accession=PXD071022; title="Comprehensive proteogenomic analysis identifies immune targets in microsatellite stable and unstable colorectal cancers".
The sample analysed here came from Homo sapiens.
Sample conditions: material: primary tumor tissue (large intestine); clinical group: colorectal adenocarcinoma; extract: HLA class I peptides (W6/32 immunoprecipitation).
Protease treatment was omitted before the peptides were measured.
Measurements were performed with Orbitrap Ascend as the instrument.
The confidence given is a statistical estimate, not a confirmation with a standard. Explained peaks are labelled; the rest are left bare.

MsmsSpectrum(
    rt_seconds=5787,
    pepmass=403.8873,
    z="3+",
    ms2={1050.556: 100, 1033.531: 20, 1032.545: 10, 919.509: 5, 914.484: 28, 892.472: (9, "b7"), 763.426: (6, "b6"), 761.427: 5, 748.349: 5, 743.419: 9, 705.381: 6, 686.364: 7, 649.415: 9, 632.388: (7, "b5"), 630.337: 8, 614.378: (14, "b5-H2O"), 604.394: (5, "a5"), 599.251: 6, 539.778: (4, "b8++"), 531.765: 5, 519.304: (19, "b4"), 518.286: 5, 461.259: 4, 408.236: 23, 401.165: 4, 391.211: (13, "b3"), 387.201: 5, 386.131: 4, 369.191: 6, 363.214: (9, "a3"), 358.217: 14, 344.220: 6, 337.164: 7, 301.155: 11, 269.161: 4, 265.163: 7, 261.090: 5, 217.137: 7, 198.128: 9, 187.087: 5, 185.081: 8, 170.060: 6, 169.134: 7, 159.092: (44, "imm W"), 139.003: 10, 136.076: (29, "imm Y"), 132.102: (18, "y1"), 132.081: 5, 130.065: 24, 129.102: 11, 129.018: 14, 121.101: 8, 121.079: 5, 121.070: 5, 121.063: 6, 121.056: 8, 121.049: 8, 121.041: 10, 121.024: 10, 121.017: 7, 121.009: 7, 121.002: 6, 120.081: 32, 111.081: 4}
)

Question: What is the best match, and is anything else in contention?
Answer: RYAKLMEWL, probability 99%